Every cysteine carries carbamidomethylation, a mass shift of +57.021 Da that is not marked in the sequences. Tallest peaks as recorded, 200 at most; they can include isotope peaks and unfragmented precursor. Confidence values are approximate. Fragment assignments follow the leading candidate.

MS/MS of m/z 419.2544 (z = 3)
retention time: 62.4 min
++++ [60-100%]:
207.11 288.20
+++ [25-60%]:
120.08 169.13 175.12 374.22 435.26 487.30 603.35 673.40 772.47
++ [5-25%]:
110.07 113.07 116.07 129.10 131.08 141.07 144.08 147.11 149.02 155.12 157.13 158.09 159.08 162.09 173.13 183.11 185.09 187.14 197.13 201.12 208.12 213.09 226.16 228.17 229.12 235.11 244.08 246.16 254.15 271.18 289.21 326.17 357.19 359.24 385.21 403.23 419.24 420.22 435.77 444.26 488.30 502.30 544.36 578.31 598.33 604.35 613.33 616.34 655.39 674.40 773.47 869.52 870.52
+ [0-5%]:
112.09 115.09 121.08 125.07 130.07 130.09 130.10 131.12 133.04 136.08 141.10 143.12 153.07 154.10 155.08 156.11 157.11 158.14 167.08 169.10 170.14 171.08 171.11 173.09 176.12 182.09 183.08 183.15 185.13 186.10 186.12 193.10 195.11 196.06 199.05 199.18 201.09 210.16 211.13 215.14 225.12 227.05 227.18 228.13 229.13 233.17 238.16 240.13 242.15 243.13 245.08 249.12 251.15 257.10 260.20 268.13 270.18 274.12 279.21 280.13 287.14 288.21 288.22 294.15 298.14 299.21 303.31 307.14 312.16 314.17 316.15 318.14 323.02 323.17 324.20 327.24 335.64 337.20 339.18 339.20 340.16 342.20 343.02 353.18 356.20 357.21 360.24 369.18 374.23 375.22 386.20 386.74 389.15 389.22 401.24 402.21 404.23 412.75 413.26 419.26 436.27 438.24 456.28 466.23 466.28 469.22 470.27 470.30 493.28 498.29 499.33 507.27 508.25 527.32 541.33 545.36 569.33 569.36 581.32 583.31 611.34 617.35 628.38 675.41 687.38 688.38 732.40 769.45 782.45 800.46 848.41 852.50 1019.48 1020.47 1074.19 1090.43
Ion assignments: y1 (175.12); y2 (246.16); y3 (374.22); y4 (487.30); y5 (616.34); y6 (687.38); y7 (800.46); b2 (228.17); b3 (327.24); b4 (456.28); b5 (569.36); b7 (769.45); y1-H2O (157.11); y1-NH3 (158.09); y2-NH3 (229.13); y3-H2O (356.20); y3-NH3 (357.19); y4-NH3 (470.27); y5-H2O (598.33); y7-H2O (782.45); b2-H2O (210.16); b3-H2O++ (155.12); precursor++ (628.38); imm. R-NH3 (112.09); y1 M+1 (176.12); y3 M+1 (375.22); y4 M+1 (488.30); y5 M+1 (617.35); y6 M+1 (688.38)
Best candidate: VKVELAELQAR [very likely, 90%]
Modifications: none; Mass error: +9.4 ppm; Share of listed intensity explained: 17%; Bonds covered: 9 of 10; Protein: Centrosomal protein of 131 kDa (Cep131, Q62036); Species: Mus musculus; Precursor neutral mass: 1254.741 Da; Residues the ladder does not order: V1-K2

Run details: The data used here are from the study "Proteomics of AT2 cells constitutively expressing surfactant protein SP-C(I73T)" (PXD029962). Taxonomy: Mus musculus. Sample conditions: strain: C57BL/6J; material: isolated lung alveolar type 2 cells; genotype: wild type (WT/CreERT). The peptides come from proteins digested with trypsin. Fragmentation by HCD; spectra measured on Q Exactive HF.